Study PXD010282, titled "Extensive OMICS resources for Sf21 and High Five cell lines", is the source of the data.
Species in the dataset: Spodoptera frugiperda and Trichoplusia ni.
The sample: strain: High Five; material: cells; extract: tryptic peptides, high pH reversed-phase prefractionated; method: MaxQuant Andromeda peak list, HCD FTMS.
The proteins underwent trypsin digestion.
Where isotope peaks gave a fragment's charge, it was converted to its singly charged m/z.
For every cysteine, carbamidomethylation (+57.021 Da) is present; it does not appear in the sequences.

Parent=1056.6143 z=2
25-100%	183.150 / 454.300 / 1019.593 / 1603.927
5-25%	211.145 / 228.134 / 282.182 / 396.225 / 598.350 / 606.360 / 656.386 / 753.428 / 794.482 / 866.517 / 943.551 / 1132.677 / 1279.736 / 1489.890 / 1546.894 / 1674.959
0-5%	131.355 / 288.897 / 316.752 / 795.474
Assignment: VQPIAGGPIFIPQPVGSPPIK, 0.99
Modified residues: none
Mass error: -0.1 ppm
Matched intensity: 85%
Cleavages seen: 11 of 20
Neutral mass: 2111.214 Da
Order not fixed by the main ion series: V1-Q2, P3-I4, P8-I9, P12-Q13, P14-V15, G16-S17, P18-K21
Interpreted peaks: 1019.59 y10, 454.30 y4, 1603.93 y16, 183.15 int(PI-CO), 794.48 y8, 1279.74 y12, 1132.68 y11, 228.13 b2, 282.18 int(PIA), 1674.96 y17, 1546.89 y15, 211.15 int(PI), 1489.89 y14, 598.35 y6, 396.23 int(PIAGG)